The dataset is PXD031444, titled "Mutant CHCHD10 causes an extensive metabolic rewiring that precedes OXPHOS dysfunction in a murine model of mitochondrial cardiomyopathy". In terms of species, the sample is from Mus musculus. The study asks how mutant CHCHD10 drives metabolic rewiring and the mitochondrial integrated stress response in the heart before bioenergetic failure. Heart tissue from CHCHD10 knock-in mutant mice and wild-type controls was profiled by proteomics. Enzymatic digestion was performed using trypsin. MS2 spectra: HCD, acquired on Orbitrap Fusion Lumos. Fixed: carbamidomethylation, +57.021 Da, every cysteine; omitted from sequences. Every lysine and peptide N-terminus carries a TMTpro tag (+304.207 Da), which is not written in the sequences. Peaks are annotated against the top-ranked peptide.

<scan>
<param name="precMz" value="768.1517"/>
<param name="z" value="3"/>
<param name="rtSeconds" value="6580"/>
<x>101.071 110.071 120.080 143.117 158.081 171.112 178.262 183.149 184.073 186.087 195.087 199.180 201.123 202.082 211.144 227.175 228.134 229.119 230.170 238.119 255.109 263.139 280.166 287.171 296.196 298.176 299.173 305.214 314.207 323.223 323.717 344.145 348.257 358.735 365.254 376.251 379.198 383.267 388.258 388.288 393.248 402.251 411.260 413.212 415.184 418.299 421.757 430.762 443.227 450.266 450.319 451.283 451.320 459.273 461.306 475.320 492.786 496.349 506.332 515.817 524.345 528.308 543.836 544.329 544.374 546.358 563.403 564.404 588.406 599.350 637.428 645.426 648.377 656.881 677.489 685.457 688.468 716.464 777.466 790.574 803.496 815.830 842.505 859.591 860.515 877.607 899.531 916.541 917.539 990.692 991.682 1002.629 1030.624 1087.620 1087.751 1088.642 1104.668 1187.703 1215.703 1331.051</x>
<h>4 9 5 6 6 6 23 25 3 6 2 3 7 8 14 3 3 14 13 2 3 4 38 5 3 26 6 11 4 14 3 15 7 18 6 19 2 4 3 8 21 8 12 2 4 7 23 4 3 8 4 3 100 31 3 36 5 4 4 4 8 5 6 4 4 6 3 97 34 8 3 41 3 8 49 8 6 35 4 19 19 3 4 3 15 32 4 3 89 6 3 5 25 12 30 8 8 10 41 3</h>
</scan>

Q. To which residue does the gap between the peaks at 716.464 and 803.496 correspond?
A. The step is 87.032; serine (S) has residue mass 87.032 and matches it.

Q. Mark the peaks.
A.
451.320: y1
564.404: y2
677.489: y3
790.574: y4
877.607: y5
990.692: y6
1087.751: y7
544.374: y7²⁺
376.251: b1
475.320: b2
588.406: b3
645.426: b4
716.464: b5
803.496: b6
860.515: b7
917.539: b8
1030.624: b9
1215.703: b11
859.591: y5-H2O
842.505: b7-H2O
899.531: b8-H2O
348.257: a1
688.468: a5
1002.629: a9
1187.703: a11
143.117: internal LG-CO
171.112: internal LG
183.149: internal PL-CO
184.073: internal SGG-H2O
186.087: internal GQ
199.180: internal LL-CO
201.123: internal LS
202.082: internal SGG
211.144: internal PL
227.175: internal LL
228.134: internal GGI
280.166: internal PLS-H2O
296.196: internal LSL-H2O
298.176: internal PLS
299.173: internal IGQ
314.207: internal LSL
411.260: internal PLSL
524.345: internal PLSLL
637.428: internal PLSLLL
101.071: imm Q
305.214: tag ion

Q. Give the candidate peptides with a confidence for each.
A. AVLGASGGIGQPLSLLLK, probability 0.99